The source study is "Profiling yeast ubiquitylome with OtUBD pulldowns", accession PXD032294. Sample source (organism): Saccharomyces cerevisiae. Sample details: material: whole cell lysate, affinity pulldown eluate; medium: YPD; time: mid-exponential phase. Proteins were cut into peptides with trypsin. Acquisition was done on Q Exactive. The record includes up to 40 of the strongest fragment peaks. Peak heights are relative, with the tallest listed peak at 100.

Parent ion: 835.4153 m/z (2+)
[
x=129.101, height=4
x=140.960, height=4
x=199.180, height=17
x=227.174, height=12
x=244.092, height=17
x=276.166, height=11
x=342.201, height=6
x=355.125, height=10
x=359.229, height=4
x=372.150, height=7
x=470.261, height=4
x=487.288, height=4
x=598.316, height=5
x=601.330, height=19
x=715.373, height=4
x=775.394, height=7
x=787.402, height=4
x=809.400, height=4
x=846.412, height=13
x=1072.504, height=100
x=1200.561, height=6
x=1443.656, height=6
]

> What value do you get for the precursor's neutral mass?
Evaluating 2 × (m/z − 1.00728) gives 1668.816 Da.

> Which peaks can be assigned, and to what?
mz,ion
276.17,y2 +TR
601.33,y5 +PVE
715.37,y6 +N
846.41,y7 +M
1072.50,y9 +PE
1200.56,y10 +Q
1443.66,y12 +DQ
227.17,b2 +LI
342.20,b3 +D
470.26,b4 +Q
598.32,b5 +Q
199.18,a2
244.09,internal DQ
372.15,internal DQQ

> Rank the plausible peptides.
LIDQQPEMNPVETR [confident]

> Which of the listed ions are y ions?
y2, y5, y6, y7, y9, y10 and y12.